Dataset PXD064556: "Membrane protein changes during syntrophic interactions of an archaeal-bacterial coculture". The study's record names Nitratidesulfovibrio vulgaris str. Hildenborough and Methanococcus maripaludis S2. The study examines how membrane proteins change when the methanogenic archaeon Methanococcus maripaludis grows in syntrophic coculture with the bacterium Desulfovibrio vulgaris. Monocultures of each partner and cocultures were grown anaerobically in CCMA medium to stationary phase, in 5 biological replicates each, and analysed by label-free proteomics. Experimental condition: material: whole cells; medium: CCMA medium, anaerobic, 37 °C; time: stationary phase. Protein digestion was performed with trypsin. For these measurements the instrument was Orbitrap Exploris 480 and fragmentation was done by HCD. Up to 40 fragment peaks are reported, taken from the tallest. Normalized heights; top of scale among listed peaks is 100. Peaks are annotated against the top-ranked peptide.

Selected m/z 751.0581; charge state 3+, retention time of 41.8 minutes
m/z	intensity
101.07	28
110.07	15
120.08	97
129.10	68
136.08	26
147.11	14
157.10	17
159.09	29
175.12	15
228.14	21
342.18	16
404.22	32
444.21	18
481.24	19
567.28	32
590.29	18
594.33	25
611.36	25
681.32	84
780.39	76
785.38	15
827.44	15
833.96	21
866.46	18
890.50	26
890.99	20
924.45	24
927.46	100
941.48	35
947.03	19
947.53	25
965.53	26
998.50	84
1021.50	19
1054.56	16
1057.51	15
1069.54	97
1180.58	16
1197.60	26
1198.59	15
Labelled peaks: 147.11 [y1], 404.22 [y4], 567.28 [y5], 681.32 [y6], 780.39 [y7], 927.46 [y8], 998.50 [y9], 1069.54 [y10], 1197.60 [y11], 157.10 [b2], 611.36 [b6], 941.48 [b9], 1054.56 [b10], 590.29 [y11-18^2], 481.24 [b5-17], 594.33 [b6-17], 924.45 [b9-17], 129.10 [a2], 228.14 [internal-IN], 342.18 [internal-INN], 444.21 [internal-NIDT], 101.07 [immonium Q], 120.08 [immonium F], 136.08 [immonium Y]
Candidates:
- GVINNIDTNLQAAFVNYGAEK: almost certain
Modifications: none | Formula: C99H155N27O33 | Calculated mass: 2250.1281 Da | Precursor error: +10.8 ppm | Share of listed intensity explained: 76% | Cleavages seen: 12 of 20 | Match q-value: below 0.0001 | Protein match: Ribonuclease G (DVU_3055, Q726Q1) | Position in protein: 51-71 | Taxon: Nitratidesulfovibrio vulgaris | Residues whose order the peaks leave open: G1-V2, I3-I6, D7-N9, G18-E20